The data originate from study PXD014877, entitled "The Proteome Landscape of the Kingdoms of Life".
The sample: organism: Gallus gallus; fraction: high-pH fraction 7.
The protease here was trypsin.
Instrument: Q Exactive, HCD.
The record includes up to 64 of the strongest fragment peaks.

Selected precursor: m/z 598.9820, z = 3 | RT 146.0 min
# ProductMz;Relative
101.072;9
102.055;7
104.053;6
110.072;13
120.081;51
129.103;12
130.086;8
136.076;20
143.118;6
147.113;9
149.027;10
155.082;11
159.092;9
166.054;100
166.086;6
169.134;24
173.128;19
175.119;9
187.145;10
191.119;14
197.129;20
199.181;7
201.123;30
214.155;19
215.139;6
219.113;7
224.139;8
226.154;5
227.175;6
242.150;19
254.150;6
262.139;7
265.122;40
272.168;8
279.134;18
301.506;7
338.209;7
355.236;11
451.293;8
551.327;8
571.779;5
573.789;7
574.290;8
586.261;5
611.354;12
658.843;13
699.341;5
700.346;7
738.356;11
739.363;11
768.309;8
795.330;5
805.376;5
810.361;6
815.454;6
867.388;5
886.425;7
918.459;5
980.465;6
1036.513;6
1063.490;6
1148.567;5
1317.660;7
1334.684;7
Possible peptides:
- QLILVGDHC[Carbamidomethyl]QLGPVVM[Oxidation], 0.80
- other, 0.20
Identified fragments:
m/z 101.07: a1
m/z 102.06: y1-CH4SO
m/z 104.05: imm M
m/z 110.07: imm H
m/z 166.05: y1
m/z 201.12: y2-CH4SO
m/z 214.16: a2
m/z 224.14: b2-H2O
m/z 242.15: b2
m/z 254.15: internal GPV
m/z 265.12: y2
m/z 338.21: b3-NH3
m/z 355.24: b3
m/z 451.29: b4-NH3
m/z 573.79: b10-H2O^2
m/z 574.29: b10-NH3^2
m/z 586.26: y10^2
m/z 658.84: b12-H2O^2
m/z 815.45: b15^2
m/z 1036.51: b9
m/z 1317.66: b12-NH3
m/z 1334.68: b12